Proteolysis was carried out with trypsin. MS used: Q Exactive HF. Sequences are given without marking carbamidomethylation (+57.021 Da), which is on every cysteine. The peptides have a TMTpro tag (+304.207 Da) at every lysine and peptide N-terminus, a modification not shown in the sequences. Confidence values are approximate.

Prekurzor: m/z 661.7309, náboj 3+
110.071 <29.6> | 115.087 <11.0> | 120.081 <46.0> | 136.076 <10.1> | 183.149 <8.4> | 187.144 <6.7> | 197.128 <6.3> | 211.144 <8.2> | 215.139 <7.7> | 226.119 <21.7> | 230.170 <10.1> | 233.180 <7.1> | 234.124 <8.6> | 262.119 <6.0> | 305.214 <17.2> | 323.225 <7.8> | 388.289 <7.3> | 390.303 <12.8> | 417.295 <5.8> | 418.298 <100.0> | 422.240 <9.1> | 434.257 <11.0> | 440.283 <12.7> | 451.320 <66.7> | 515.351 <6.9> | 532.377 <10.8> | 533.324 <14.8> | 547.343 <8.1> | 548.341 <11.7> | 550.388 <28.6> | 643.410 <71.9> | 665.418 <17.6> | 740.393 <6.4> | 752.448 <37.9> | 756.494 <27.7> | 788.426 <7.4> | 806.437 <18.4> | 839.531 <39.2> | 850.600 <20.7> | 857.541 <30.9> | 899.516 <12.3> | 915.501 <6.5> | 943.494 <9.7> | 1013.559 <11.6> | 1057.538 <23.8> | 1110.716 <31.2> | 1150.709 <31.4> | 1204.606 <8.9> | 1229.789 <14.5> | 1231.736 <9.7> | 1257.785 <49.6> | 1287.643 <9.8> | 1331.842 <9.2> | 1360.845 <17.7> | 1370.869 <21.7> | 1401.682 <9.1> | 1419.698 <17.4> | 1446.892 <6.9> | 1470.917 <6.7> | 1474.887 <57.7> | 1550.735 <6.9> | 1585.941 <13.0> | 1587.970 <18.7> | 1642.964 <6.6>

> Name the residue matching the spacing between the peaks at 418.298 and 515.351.
Delta = 97.053; match: proline (P) (residue mass 97.053).

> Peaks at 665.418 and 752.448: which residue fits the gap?
Taking the difference yields 87.030, in agreement with serine (S), residue mass 87.032.

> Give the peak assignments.
m/z 451.320: y1
m/z 550.388: y2
m/z 665.418: y3
m/z 752.448: y4
m/z 899.516: y5
m/z 1013.559: y6
m/z 418.298: b1
m/z 515.351: b2
m/z 643.410: b3
m/z 756.494: b4
m/z 857.541: b5
m/z 1231.736: b8
m/z 532.377: y2-H2O
m/z 839.531: b5-H2O
m/z 390.303: a1
m/z 187.144: int(LT-CO)
m/z 197.128: int(LT-H2O)
m/z 215.139: int(LT)
m/z 226.119: int(PQ)
m/z 234.124: int(NF-CO)
m/z 262.119: int(NF)
m/z 120.081: F immonium
m/z 305.214: whole tag

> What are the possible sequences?
IPQLTLNFSDVK
Probability correct: 99%
Other possibilities: nothing close

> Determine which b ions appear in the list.
b1, b2, b3, b4, b5 and b8.

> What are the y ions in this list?
y1, y2, y3, y4, y5 and y6.

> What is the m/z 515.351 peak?
Peak at m/z 515.351, assigned b2: the first 2 residues (IP), charge 1+.

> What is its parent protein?
Voltage-gated inwardly rectifying potassium channel KCNH7 (Kcnh7, O54852), residues 332 to 343.